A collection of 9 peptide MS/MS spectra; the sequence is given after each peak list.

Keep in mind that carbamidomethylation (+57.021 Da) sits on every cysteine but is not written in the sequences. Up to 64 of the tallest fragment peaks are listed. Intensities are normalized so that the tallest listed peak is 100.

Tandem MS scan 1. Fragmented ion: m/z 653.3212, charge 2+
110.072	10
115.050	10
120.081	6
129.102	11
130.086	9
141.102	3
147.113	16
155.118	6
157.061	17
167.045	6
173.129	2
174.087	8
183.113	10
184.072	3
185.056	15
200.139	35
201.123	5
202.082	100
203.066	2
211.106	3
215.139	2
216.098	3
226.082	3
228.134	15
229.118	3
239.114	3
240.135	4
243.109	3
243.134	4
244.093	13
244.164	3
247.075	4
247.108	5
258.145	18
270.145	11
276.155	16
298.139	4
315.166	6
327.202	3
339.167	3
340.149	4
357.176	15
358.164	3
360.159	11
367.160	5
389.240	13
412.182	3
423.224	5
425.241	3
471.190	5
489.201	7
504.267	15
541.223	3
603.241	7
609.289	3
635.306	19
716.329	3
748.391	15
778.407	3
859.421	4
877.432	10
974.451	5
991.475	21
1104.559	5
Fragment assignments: 129.102 = y1-H2O | 130.086 = y1-NH3 | 147.113 = y1 | 174.087 = a2 | 184.072 = b2-H2O | 185.056 = b2-NH3 | 200.139 = internal-NI-CO | 201.123 = internal-DI-CO | 202.082 = b2 | 215.139 = internal-EL-CO | 216.098 = internal-NE-CO | 226.082 = internal-NE-H2O | 228.134 = internal-NI | 229.118 = internal-DI | 243.134 = internal-EL | 244.093 = internal-NE | 247.075 = internal-MD | 258.145 = y2-H2O | 276.155 = y2 | 298.139 = b3-NH3 | 315.166 = b3 | 339.167 = internal-INE-H2O | 357.176 = internal-INE | 360.159 = internal-LMD | 389.240 = y3 | 412.182 = b4-NH3 | 489.201 = internal-ELMD | 504.267 = y4 | 541.223 = b5-NH3 | 635.306 = y5 | 748.391 = y6 | 859.421 = y7-H2O | 877.432 = y7 | 974.451 = y8-NH3 | 991.475 = y8 | 1104.559 = y9
Match: SNINELMDIEK
Probability correct: 99%
Intensity explained: 75%; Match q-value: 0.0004

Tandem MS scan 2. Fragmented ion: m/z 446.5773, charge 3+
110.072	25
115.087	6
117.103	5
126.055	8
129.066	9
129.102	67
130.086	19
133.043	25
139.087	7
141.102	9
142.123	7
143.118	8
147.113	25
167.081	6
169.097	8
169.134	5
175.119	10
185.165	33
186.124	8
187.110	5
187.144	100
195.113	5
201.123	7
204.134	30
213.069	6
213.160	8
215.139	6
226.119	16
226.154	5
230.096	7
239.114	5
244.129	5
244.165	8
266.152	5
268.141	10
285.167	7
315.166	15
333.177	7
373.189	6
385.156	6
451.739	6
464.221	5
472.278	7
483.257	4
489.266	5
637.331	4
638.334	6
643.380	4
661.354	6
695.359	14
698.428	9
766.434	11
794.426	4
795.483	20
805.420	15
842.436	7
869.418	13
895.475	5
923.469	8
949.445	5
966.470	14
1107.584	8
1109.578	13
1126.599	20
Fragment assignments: 129.102 = y1-H2O | 130.086 = y1-NH3 | 147.113 = y1 | 239.114 = b2-H2O | 244.165 = y2 | 285.167 = y5-NH3++ | 464.221 = b4-H2O | 643.380 = y6 | 695.359 = b6 | 949.445 = b9-NH3 | 966.470 = b9
Match: QQPQVNGVDKPK
Probability correct: 90%
Intensity explained: 23%; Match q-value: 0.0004

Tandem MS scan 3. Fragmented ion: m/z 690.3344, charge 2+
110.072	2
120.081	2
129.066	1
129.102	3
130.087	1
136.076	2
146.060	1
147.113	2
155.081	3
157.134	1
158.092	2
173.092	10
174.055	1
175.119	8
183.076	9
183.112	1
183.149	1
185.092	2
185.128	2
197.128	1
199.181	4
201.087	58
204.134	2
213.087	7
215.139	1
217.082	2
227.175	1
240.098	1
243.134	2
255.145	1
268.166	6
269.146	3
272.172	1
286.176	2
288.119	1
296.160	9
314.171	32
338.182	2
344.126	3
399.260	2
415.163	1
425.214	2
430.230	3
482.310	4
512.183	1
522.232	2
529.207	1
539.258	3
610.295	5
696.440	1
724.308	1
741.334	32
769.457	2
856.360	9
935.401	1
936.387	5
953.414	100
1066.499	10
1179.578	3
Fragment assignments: 136.076 = imm(Y) | 157.134 = internal-AL-CO | 158.092 = y1-NH3 | 173.092 = a2 | 175.119 = y1 | 183.076 = b2-H2O | 185.092 = internal-PD-CO | 185.128 = internal-AL | 199.181 = internal-LL-CO | 201.087 = b2 | 213.087 = internal-PD | 227.175 = internal-LL | 286.176 = a3 | 296.160 = b3-H2O | 314.171 = b3 | 338.182 = y2 | 344.126 = internal-PDM | 415.163 = internal-PDMA | 425.214 = y3 | 522.232 = y4-NH3 | 529.207 = internal-PDMAN | 539.258 = y4 | 610.295 = y5 | 724.308 = y6-NH3 | 741.334 = y6 | 856.360 = y7 | 935.401 = y8-H2O | 936.387 = y8-NH3 | 953.414 = y8 | 1066.499 = y9 | 1179.578 = y10
Match: EALLPDMANSYR
Probability correct: 99%
Intensity explained: 86%; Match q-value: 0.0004

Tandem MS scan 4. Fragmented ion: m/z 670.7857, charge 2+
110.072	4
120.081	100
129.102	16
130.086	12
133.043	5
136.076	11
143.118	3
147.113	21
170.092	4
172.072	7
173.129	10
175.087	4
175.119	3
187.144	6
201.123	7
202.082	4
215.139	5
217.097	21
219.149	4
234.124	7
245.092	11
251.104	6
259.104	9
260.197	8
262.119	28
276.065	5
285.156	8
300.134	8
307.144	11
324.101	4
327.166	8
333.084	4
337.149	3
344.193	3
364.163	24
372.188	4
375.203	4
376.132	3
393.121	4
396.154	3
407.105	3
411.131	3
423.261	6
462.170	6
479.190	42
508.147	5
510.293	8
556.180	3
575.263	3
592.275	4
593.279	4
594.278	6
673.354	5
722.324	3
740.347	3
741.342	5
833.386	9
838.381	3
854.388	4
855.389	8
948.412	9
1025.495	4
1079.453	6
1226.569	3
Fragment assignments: 120.081 = imm(F) | 129.102 = y1-H2O | 130.086 = y1-NH3 | 133.043 = imm(C(cam)) | 136.076 = imm(Y) | 147.113 = y1 | 234.124 = a2 | 245.092 = b2-NH3 | 251.104 = internal-YS | 260.197 = y2 | 262.119 = b2 | 276.065 = internal-DC | 324.101 = internal-CY | 376.132 = b3-NH3 | 393.121 = internal-CYS-H2O | 407.105 = internal-MDC | 411.131 = internal-CYS | 423.261 = y3 | 510.293 = y4 | 673.354 = y5 | 833.386 = y6 | 948.412 = y7 | 1079.453 = y8
Match: FNMDCYSYIK
Probability correct: 99%
Intensity explained: 51%; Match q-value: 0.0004

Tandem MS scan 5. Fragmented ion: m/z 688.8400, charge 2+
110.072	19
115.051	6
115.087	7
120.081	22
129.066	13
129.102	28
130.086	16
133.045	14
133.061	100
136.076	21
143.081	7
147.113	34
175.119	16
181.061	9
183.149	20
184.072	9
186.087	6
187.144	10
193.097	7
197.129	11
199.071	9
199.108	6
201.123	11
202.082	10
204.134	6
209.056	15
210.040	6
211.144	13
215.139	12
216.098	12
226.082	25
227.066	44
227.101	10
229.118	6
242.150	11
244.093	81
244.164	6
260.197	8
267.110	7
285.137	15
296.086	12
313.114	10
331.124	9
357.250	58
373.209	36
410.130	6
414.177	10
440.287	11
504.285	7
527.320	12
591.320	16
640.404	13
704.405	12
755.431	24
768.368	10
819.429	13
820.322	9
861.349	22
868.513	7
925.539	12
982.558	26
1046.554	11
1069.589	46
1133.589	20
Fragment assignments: 129.102 = y1-H2O | 130.086 = y1-NH3 | 147.113 = y1 | 184.072 = internal-SGG-H2O | 202.082 = internal-SGG | 216.098 = a2 | 226.082 = b2-H2O | 227.066 = b2-NH3 | 244.093 = b2 | 260.197 = y2 | 313.114 = b3-H2O | 331.124 = b3 | 357.250 = y3 | 440.287 = y4-CH4SO | 504.285 = y4 | 527.320 = y5-CH4SO | 591.320 = y5 | 640.404 = y6-CH4SO | 704.405 = y6 | 755.431 = y7-CH4SO | 819.429 = y7 | 868.513 = y8-CH4SO | 925.539 = y9-CH4SO | 982.558 = y10-CH4SO | 1046.554 = y10 | 1069.589 = y11-CH4SO | 1133.589 = y11
Match: DQSGGLDLSM(+15.99)PLK
Probability correct: 99%
Intensity explained: 52%; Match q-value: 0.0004

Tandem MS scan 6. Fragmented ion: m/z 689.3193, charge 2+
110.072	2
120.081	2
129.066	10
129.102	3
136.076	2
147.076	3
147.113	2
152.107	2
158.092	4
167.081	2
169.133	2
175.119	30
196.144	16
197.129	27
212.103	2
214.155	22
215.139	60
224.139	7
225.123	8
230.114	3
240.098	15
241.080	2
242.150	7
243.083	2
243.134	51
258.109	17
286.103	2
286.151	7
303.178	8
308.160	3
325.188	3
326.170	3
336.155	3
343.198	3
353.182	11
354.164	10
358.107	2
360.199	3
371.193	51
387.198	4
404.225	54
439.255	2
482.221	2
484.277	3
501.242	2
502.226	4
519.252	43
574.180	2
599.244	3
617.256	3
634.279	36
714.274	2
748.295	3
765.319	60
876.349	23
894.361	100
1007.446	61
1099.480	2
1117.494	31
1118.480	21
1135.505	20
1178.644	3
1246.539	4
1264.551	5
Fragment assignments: 158.092 = y1-NH3 | 175.119 = y1 | 212.103 = internal-TQ-H2O | 214.155 = internal-QI-CO | 215.139 = a2 | 225.123 = b2-H2O | 230.114 = internal-TQ | 240.098 = internal-EQ-H2O | 242.150 = internal-QI | 243.134 = b2 | 258.109 = internal-EQ | 286.151 = y2-NH3 | 303.178 = y2 | 343.198 = a3 | 353.182 = b3-H2O | 354.164 = b3-NH3 | 371.193 = b3 | 387.198 = y3-NH3 | 404.225 = y3 | 484.277 = b4 | 501.242 = y4-H2O | 502.226 = y4-NH3 | 519.252 = y4 | 617.256 = y5-NH3 | 634.279 = y5 | 748.295 = y6-NH3 | 765.319 = y6 | 876.349 = y7-H2O | 894.361 = y7 | 1007.446 = y8 | 1117.494 = y9-H2O | 1118.480 = y9-NH3 | 1135.505 = y9 | 1246.539 = y10-H2O | 1264.551 = y10
Match: LEQIEMDDTQR
Probability correct: 99%
Intensity explained: 87%; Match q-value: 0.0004

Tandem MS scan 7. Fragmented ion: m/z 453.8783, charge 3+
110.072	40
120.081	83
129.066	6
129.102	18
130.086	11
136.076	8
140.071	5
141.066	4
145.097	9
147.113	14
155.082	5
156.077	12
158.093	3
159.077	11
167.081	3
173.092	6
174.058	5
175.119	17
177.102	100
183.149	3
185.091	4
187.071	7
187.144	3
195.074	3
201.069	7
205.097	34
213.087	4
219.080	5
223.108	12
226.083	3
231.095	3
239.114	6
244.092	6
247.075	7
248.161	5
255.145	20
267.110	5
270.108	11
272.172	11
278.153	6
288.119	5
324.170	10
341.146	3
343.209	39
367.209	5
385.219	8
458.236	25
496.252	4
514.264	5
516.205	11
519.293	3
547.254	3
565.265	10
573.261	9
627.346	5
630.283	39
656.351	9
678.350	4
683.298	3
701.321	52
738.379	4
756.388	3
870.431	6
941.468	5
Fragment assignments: 110.072 = imm(H) | 129.102 = y1-H2O | 130.086 = y1-NH3 | 147.113 = y1 | 219.080 = a2 | 247.075 = b2 | 248.161 = y2 | 367.209 = y3-H2O | 385.219 = y3 | 496.252 = y4-H2O | 514.264 = y4 | 627.346 = y5 | 738.379 = y6-H2O | 756.388 = y6 | 870.431 = y7 | 941.468 = y8
Match: MDATANELEHTK
Probability correct: 99%
Intensity explained: 18%; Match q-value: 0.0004

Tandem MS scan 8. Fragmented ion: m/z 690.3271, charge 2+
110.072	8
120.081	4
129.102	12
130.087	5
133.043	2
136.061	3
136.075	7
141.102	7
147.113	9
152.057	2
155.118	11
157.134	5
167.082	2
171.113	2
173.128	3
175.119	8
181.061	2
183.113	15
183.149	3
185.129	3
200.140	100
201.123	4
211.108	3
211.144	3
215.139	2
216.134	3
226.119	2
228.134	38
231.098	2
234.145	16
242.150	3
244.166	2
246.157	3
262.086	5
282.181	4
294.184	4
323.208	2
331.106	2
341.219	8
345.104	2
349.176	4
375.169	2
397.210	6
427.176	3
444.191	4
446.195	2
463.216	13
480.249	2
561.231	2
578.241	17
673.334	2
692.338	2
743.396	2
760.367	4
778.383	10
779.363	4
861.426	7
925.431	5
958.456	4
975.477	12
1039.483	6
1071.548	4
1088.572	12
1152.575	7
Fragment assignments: 129.102 = y1-H2O | 130.087 = y1-NH3 | 147.113 = y1 | 173.128 = internal-SI-CO | 183.113 = internal-SI-H2O | 200.140 = a2 | 201.123 = internal-SI | 211.108 = b2-NH3 | 216.134 = y2-H2O | 228.134 = b2 | 234.145 = y2 | 262.086 = internal-NM(+15.99) | 323.208 = b3-H2O | 341.219 = b3 | 345.104 = internal-DND | 349.176 = y3 | 375.169 = internal-LNM(+15.99) | 463.216 = y4 | 578.241 = y5
Match: NILNM(+15.99)SIDNDSK
Probability correct: 99%
Intensity explained: 57%; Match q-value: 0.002

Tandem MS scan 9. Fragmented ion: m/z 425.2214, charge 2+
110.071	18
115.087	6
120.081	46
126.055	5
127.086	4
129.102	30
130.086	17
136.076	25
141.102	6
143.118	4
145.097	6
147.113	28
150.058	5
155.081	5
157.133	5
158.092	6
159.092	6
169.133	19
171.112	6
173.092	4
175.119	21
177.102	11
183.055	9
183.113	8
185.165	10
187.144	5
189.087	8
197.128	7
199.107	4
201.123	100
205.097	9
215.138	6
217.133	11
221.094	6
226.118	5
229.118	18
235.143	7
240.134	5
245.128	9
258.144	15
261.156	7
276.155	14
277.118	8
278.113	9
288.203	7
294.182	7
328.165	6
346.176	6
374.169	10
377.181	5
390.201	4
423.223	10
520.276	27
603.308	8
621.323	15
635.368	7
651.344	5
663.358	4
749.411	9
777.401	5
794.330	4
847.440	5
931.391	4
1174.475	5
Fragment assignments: 120.081 = imm(F) | 129.102 = y1-H2O | 130.086 = y1-NH3 | 147.113 = y1 | 171.112 = internal-TP-CO | 187.144 = internal-LT-CO | 197.128 = internal-LT-H2O | 199.107 = internal-TP | 201.123 = a2 | 215.138 = internal-LT | 217.133 = internal-PF-CO | 229.118 = b2 | 245.128 = internal-PF | 258.144 = y2-H2O | 276.155 = y2 | 277.118 = internal-FE | 328.165 = internal-TPF-H2O | 346.176 = internal-TPF | 374.169 = internal-PFE | 423.223 = y3 | 520.276 = y4 | 603.308 = y5-H2O | 621.323 = y5
Match: DLTPFEK
Probability correct: 85%
Competing matches: none of these (15%)
Intensity explained: 56%; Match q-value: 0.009

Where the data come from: Species in the dataset: Spodoptera frugiperda and Trichoplusia ni. The enzyme used for digestion was trypsin. These are deconvoluted peaks, so an ion of higher charge, the precursor included, can appear at its 1+ m/z.